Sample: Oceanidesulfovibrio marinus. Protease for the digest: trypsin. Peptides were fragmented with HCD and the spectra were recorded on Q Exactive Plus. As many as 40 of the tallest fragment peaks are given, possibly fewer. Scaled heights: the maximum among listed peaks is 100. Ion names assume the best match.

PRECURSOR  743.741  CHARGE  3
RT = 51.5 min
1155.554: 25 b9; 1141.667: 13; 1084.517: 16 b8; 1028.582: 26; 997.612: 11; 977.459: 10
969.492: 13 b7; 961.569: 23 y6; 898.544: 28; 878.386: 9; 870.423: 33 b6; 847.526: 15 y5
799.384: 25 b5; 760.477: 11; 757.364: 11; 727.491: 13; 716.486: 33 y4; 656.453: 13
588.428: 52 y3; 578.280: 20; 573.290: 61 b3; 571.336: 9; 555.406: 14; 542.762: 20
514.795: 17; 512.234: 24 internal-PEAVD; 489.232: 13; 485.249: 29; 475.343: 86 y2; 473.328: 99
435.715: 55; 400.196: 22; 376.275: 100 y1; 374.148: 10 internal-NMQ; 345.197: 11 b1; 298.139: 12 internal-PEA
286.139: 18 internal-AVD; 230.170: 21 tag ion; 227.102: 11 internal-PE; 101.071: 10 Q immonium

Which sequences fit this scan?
{"[+229.1629]-DPMPEAVDAINMQLVK[+229.1629]": 0.99}

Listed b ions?
b1, b3, b5, b6, b7, b8 and b9.

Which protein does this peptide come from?
Uncharacterized protein (E8L03_18490, A0ABX6NJM2), residues 114 to 129.